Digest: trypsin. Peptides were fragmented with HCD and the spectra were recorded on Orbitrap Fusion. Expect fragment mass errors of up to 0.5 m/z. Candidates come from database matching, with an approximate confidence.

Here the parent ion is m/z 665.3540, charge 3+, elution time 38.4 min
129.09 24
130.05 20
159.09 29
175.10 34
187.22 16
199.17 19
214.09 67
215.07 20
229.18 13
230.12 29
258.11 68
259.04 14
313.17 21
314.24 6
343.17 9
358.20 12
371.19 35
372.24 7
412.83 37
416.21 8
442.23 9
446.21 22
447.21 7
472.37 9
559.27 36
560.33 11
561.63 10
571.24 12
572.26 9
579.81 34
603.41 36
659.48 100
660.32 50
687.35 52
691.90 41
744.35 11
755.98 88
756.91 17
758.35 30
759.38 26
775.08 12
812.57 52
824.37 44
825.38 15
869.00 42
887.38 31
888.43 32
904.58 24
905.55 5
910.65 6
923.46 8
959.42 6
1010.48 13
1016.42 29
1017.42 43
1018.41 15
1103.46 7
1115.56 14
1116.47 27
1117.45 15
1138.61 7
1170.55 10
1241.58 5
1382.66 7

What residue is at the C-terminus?
Arginine, R.

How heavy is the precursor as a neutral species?
1993.040 Da, from (m/z − 1.00728) × 3.

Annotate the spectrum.
y1 +R = 175.10 | y4 +AAE = 446.21 | y5 +I = 559.27 | y6 +Q = 687.35 | y7 +H = 824.37 | y7^2 = 412.83 | y8 +V = 923.46 | y9 +S = 1010.48 | y10 +Q = 1138.61 | y12 +DE = 1382.66 | y12^2 = 691.90 | y13^2 +K = 755.98 | y14^2 +L = 812.57 | y15^2 +L = 869.00 | y15^3 = 579.81 | y16^2 +A = 904.58 | y16^3 = 603.41 | b2 +WA = 258.11 | b3 +L = 371.19 | b10 = 1170.55 | b13^2 +HQI = 775.08 | b16^2 +AAE = 910.65 | y3-NH3 = 358.20 | a2 = 230.12 | a3 = 343.17 | prec-H2O^3 = 659.48 | Imm-W = 159.09 | b3 13C = 372.24 | y4 13C = 447.21 | y5 13C = 560.33 | y7 13C = 825.38

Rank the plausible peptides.
1) WALLKDEQSVHQIAAER | 0.99

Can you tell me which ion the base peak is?
mz=659.48; ion=prec-H2O^3; description=the whole peptide after loss of water